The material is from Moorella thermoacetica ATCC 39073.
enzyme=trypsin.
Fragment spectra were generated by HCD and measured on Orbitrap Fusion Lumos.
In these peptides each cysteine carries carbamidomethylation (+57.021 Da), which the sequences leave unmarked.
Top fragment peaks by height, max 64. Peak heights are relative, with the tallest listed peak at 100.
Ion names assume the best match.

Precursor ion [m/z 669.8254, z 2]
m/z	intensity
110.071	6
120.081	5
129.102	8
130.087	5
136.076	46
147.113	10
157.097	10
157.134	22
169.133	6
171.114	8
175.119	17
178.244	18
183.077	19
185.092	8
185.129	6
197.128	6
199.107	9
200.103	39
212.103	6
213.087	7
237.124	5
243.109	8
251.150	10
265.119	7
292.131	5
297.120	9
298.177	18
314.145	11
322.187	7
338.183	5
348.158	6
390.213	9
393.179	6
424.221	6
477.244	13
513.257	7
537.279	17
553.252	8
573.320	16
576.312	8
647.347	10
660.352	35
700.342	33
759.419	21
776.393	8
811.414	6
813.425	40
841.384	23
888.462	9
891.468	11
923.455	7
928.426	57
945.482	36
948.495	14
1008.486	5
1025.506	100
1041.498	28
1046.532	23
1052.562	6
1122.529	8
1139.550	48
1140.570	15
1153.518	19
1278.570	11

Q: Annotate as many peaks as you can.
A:
  175.12 y1
  390.21 y3
  537.28 y4
  700.34 y5
  813.43 y6
  1025.51 y8
  513.26 y8(2+)
  1139.55 y9
  200.10 b2
  314.15 b3
  1008.49 y8-NH3
  1122.53 y9-NH3
  183.08 b2-NH3
  297.12 b3-NH3
  185.09 int PD-CO
  212.10 int NP
  213.09 int PD
  243.11 int QN
  424.22 int IYF
  120.08 Imm-F
  136.08 Imm-Y

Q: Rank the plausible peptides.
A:
* AQNPDIYFQSR	0.99

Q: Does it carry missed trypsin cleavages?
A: Zero missed sites.